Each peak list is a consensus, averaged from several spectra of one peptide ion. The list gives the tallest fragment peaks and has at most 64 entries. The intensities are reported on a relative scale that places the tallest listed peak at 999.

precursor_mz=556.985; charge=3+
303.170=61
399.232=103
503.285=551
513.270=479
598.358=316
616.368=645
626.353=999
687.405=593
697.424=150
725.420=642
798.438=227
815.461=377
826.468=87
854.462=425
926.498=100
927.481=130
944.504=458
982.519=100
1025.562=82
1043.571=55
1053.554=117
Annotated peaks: 626.35 = b5; 616.37 = y5; 725.42 = b6; 687.41 = y6; 503.29 = y4; 513.27 = b4; 944.50 = y8; 854.46 = b7; 815.46 = y7; 598.36 = y5-H2O; 798.44 = y7-NH3; 697.42 = a6; 927.48 = y8-NH3; 1053.55 = b9; 399.23 = b3; 982.52 = b8; 926.50 = y8-H2O; 826.47 = a7; 1025.56 = y9-H2O; 303.17 = y2; 1043.57 = y9
Likeliest peptide: RLENLVEQALTVQR
Match confidence: 0.99
Formula: C71H125N23O23
Calculated monoisotopic mass: 1667.9319 Da
Share of listed intensity explained: 100%
Bond coverage: 9 of 13

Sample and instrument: Organism of origin: Zea mays. The experiment used CID for fragmentation.